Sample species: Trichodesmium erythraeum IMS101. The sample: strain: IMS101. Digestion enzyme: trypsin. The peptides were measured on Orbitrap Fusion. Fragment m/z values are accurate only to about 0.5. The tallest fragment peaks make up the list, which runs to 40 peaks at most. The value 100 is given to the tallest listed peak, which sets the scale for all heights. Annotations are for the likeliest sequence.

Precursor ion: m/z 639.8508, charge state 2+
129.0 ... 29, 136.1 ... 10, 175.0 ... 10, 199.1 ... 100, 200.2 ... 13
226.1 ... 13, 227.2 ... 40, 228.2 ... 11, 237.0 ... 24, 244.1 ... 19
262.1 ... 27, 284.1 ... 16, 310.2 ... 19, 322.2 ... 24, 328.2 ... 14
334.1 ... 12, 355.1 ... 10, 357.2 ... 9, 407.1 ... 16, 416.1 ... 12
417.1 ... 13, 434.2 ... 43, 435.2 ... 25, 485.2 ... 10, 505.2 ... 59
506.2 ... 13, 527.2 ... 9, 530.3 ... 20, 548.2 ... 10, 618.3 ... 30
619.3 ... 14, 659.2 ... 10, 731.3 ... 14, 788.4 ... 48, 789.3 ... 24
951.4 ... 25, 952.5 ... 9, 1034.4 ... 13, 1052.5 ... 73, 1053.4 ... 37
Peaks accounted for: 262.1: y2 +KD | 434.2: y4 +GD | 505.2: y5 +A | 618.3: y6 +L | 731.3: y7 +L | 788.4: y8 +G | 951.4: y9 +Y | 1052.5: y10 +T | 527.2: y10²⁺ | 227.2: b2 +LI | 328.2: b3 +T | 548.2: b5 +YG | 244.1: y2-H2O | 416.1: y4-H2O | 417.1: y4-NH3 | 357.2: y7-H2O²⁺ | 310.2: b3-H2O | 530.3: b5-H2O | 199.1: a2 | 136.1: immonium Y | 506.2: y5 iso1 | 619.3: y6 iso1 | 789.3: y8 iso1 | 952.5: y9 iso1 | 1053.4: y10 iso1
Call: LITYGLLAGDKD
Confidence: 99%
Chemical formula: C58H95N13O19
Mass error: +0.3 ppm
Bonds covered: 8 of 11
Organism: Trichodesmium erythraeum
Precursor neutral mass: 1277.687 Da